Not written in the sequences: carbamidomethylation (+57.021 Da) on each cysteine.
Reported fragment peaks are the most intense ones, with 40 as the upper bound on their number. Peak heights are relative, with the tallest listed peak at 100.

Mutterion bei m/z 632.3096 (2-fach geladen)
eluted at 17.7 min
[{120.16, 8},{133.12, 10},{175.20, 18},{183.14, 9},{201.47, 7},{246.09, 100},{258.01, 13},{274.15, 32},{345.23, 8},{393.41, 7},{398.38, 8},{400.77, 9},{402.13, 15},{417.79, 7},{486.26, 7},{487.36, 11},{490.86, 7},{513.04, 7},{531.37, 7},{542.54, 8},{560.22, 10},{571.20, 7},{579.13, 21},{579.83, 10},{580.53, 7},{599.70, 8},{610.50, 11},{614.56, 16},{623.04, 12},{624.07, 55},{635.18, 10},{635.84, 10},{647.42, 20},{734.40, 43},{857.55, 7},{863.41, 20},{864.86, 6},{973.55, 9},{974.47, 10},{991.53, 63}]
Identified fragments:
- 175.20: y1 +R
- 400.77: b8 2+
- 857.55: b9 +G
- 487.36: a5
Peptide call: RAAESDLGGTMR (prob. 90%)
Modifications: none
Calculated mass: 1262.6037 Da
Bonds covered: 3 of 11
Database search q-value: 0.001
From protein: CTP synthase (pyrG, B7KUU9)
Residues: 428-439
Neutral mass: 1262.605 Da

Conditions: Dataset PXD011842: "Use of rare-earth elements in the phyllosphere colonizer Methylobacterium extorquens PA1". Taxonomy: Methylorubrum extorquens PA1. Experimental condition: strain: PA1; material: bacterial cells. The peptides come from proteins digested with trypsin. The fragmentation method was HCD, and the measurements were made on Orbitrap Fusion. Fragment masses are of low resolution, good to about 0.5 m/z.